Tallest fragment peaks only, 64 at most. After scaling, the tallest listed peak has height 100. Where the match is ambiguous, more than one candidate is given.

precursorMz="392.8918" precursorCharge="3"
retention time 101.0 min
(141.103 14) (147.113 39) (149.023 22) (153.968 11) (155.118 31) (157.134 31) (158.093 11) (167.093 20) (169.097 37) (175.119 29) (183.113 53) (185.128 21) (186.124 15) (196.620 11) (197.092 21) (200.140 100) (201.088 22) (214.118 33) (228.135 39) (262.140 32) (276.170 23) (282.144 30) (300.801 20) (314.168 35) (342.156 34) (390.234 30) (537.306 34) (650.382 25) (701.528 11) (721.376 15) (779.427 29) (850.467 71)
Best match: VNLAELFKDK (confidence 99%)
Modifications: none | Chemical formula: C54H89N13O16 | Precursor mass error: -1.2 ppm | Matched intensity: 35% | Bonds covered: 8 of 9 | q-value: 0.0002
Interpreted peaks: 147.11 y1; 186.12 a2; 197.09 b2-NH3; 214.12 b2; 262.14 y2; 390.23 y3; 537.31 y4; 650.38 y5; 779.43 y6; 850.47 y7

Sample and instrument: The sample comes from Rattus norvegicus. Conditions of this sample: strain: Sprague-Dawley; material: liver; treatment: disulfiram; dose: 100 mg/kg body weight; medium: standard diet; time: 12 weeks. Proteins were digested with trypsin. Note that the data were acquired on Q Exactive with HCD fragmentation.